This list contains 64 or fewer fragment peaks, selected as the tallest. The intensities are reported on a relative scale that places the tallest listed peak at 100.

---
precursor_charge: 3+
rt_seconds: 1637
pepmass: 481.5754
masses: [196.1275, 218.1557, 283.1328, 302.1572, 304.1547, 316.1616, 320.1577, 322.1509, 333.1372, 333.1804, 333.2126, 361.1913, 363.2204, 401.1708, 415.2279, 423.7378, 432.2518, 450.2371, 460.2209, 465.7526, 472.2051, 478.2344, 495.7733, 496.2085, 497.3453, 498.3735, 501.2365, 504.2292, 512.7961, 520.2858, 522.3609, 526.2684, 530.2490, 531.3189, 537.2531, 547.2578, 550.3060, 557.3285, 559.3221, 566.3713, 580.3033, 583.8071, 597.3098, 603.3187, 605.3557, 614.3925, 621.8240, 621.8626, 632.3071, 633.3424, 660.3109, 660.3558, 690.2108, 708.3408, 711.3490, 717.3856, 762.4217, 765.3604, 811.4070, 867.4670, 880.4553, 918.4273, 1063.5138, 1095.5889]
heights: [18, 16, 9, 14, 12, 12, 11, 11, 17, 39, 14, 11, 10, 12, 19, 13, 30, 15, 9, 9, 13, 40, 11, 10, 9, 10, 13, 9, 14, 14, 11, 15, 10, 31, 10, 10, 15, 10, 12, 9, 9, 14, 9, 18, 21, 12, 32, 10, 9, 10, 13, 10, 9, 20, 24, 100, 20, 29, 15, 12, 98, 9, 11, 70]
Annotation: y2 at 218.1557, y3 at 333.1804, y4 at 432.2518, y5 at 531.3189, y6 at 660.3558, y7 at 717.3856, y8 at 880.4553, y10 at 1095.5889, y11 2+ at 621.8240, y4-NH3 at 415.2279, y9-H2O 2+ at 495.7733, b6-H2O at 708.3408, b7-H2O at 765.3604, b10-NH3 2+ at 547.2578, a3 at 320.1577, int. KYGE at 478.2344, int. FSKY at 526.2684
Possible peptides:
- EAFSKYGEVVDAK [99%]
Modified residues: none
Molecular formula: C65H99N15O22
Theoretical neutral mass: 1441.7089 Da
Mass error: -3.1 ppm
Precursor neutral mass: 1441.704 Da
Residues whose order the peaks leave open: E1-A2, S4-K5, A12-K13

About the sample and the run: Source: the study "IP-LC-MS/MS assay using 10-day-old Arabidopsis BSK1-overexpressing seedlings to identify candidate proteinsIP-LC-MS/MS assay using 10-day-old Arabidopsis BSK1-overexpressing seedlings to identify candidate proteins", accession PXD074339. Origin (species): Arabidopsis thaliana. The study seeks proteins that interact with the kinase BSK1 in Arabidopsis. Sample details: material: seedlings; time: 10 days; extract: anti-GFP immunoprecipitation. Proteolytic enzyme: trypsin. Fragmentation was carried out by CID, with timsTOF Pro as the instrument.